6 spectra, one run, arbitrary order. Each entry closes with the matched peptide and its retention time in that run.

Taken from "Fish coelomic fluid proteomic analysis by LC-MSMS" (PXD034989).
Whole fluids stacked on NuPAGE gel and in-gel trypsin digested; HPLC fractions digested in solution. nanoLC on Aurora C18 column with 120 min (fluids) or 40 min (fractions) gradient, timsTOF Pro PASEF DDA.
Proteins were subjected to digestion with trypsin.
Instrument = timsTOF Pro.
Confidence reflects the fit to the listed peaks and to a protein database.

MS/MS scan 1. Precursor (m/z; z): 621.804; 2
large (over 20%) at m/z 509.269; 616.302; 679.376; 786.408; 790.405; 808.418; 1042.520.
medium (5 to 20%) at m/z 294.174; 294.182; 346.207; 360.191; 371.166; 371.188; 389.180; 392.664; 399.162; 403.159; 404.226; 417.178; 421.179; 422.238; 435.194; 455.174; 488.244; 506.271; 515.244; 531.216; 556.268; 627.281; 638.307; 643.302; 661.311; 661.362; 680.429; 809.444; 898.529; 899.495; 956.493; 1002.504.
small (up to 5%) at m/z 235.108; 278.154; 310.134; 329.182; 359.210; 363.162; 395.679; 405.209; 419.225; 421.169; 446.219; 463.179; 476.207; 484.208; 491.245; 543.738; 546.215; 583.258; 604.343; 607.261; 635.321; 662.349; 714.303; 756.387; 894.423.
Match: EASFEGISQFK
P(correct): 99%
Lower-ranked matches: none close
Ions assigned: 235.108 = int(SF), 294.182 = y2, 329.182 = int(ISQ), 404.226 = y3-H2O, 405.209 = y3-NH3, 417.178 = b4-H2O, 421.169 = int(SFEG), 422.238 = y3, 509.269 = y4, 546.215 = b5-H2O, 604.343 = y5-H2O, 661.362 = y6-H2O, 662.349 = y6-NH3, 679.376 = y6, 790.405 = y7-H2O, 808.418 = y7, 1042.520 = y9
tR = 51.3 min

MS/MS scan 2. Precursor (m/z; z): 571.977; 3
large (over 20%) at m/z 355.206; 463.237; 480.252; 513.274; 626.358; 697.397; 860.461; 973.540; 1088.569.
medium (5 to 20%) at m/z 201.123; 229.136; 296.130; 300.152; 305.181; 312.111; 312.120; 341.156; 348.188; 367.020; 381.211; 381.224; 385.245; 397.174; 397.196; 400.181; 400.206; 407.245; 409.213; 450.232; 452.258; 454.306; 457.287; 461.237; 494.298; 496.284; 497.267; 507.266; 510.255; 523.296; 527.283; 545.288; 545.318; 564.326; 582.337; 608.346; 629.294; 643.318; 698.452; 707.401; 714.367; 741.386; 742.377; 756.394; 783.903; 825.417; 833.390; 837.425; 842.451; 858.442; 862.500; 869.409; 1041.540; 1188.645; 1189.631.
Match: LADINVDLYALGTHAK
P(correct): 99%
Lower-ranked matches: none close
Ions assigned: 201.123 = y2-NH3, 300.152 = b3, 355.206 = y3, 510.255 = b5-NH3, 513.274 = y5, 527.283 = b5, 608.346 = b6-H2O, 626.358 = b6, 697.397 = y7, 741.386 = b7, 756.394 = y14-H2O++, 837.425 = b8-NH3, 842.451 = y8-H2O, 860.461 = y8, 973.540 = y9, 1088.569 = b10
tR = 68.8 min

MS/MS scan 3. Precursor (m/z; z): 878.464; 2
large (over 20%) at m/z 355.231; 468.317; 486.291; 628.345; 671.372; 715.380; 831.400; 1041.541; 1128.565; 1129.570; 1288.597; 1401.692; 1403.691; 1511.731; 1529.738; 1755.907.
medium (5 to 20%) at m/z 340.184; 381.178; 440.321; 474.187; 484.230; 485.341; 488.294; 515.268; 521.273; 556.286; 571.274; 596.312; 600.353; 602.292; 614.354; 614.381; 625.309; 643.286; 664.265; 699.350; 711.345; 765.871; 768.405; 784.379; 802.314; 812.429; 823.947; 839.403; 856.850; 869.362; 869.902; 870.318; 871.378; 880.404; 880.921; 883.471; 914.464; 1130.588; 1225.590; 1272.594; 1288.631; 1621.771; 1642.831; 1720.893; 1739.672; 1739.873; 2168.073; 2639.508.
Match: ILQIC[Carbamidomethyl]SPIC[Carbamidomethyl]GQPEIK
P(correct): 99%
Lower-ranked matches: none close
Ions assigned: 340.184 = int(PEI), 355.231 = b3, 440.321 = a4, 468.317 = b4, 486.291 = y4, 521.273 = y9++, 600.353 = a5, 614.354 = y5, 628.345 = b5, 671.372 = y6, 715.380 = b6, 812.429 = b7, 831.400 = y7, 1041.541 = y9, 1128.565 = y10, 1129.570 = y10 iso1, 1288.597 = y11, 1401.692 = y12, 1511.731 = y13-H2O, 1529.738 = y13, 1642.831 = y14, 1755.907 = prec
tR = 67.1 min

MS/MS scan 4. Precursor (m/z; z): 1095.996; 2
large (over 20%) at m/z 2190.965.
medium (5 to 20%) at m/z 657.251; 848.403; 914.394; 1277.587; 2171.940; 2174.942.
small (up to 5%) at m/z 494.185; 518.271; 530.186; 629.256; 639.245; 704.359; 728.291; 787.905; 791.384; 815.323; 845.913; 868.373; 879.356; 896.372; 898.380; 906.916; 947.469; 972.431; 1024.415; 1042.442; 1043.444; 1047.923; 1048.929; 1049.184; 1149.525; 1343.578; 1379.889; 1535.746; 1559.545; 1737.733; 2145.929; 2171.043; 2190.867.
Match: SYENYASVQSDVGSWGQWK
P(correct): 99%
Lower-ranked matches: none close
Ions assigned: 494.185 = b4, 518.271 = y4, 629.256 = a5, 639.245 = b5-H2O, 657.251 = b5, 704.359 = y5, 728.291 = b6, 791.384 = y6, 815.323 = b7, 848.403 = y7, 896.372 = b8-H2O, 914.394 = b8, 947.469 = y8, 1042.442 = b9, 1043.444 = b9 iso1, 1149.525 = y10, 1277.587 = y11, 1343.578 = b12, 2190.965 = prec
tR = 71.2 min

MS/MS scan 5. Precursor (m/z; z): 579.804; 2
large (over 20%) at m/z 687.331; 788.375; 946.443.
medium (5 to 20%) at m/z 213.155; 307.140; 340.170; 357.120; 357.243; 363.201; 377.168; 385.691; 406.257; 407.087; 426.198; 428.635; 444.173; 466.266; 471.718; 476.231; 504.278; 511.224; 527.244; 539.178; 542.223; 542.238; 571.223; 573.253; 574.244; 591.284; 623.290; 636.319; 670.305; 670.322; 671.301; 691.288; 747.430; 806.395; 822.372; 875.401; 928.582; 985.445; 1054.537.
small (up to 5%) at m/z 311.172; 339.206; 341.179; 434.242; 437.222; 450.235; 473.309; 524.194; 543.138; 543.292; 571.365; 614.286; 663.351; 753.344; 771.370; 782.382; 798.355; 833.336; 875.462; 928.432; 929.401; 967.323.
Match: VLASTPNVDDK
P(correct): 99%
Lower-ranked matches: none close
Ions assigned: 311.172 = int(PNV), 377.168 = y3, 385.691 = y7-H2O++, 426.198 = int(PNVD), 444.173 = int(NVDD), 476.231 = y4, 573.253 = y5-NH3, 670.305 = y6-NH3, 687.331 = y6, 788.375 = y7, 875.401 = y8, 928.432 = y9-H2O, 946.443 = y9
tR = 24.4 min

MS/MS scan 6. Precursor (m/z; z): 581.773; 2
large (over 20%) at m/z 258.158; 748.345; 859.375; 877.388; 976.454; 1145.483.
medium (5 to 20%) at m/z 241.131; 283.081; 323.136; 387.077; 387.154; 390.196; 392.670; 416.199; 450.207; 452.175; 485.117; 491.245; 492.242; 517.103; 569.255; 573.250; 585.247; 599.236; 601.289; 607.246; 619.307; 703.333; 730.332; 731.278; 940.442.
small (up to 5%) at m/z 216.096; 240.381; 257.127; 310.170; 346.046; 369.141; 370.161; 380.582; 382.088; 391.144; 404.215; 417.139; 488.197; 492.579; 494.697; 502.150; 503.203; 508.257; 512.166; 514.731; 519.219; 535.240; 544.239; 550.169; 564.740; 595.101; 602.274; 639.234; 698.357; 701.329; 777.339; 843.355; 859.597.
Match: WVEEQTENK
P(correct): 99%
Lower-ranked matches: none close
Ions assigned: 258.158 = a2, 390.196 = y3, 488.197 = int(EEQT), 491.245 = y4, 544.239 = b4, 601.289 = y5-H2O, 602.274 = y5-NH3, 619.307 = y5, 730.332 = y6-H2O, 748.345 = y6, 859.375 = y7-H2O, 877.388 = y7, 976.454 = y8
tR = 12.0 min